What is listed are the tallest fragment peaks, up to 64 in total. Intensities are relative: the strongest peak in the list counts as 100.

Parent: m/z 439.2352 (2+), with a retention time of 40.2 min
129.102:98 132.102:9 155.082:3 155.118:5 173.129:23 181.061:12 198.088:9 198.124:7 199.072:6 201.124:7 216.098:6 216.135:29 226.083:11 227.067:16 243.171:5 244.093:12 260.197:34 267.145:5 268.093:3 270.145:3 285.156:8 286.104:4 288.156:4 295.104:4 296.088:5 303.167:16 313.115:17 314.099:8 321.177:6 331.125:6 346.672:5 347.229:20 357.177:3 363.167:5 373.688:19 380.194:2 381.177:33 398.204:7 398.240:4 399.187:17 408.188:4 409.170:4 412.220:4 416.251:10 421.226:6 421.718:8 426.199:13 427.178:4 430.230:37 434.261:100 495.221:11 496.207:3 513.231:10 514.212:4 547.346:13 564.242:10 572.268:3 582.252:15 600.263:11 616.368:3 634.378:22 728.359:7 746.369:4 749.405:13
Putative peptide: QDSISSKL
Confidence: 85%
Other contenders: QDSISSKI (15%)
These differ only by I and L, which have the same mass.
Modified residues: none
Theoretical neutral mass: 876.4553 Da
Precursor neutral mass: 876.456 Da
Order not fixed by the main ion series: none
Peak assignments (best match):
ion	m/z
y4	434.261
prec-H2O++	430.230
y2	260.197
internal SK	216.135
internal SI-CO	173.129
y6	634.378
y3	347.229
b7++	373.688
b3-H2O	313.115
internal SSK	303.167
b2-NH3	227.067
y5	547.346
y7	749.405
b4-H2O	426.199
b2	244.093
b6-H2O	600.263
b2-H2O	226.083
y4-H2O	416.251
b5-H2O	513.231
y1	132.102
b3-NH3	314.099
internal SSK-H2O	285.156
internal SI	201.124
b7-H2O	728.359
internal SK-H2O	198.124
a2	216.098
b3	331.125
y2-NH3	243.171
b5-NH3	514.212
b7	746.369
b4-NH3	427.178
internal SIS	288.156
internal SIS-H2O	270.145
y6-H2O	616.368

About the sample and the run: The sample was prepared from Homo sapiens. Sample conditions: extract: HLA-I bound peptides (immunoprecipitation). Protease digestion: not performed. These are HCD spectra acquired on Orbitrap Fusion Lumos.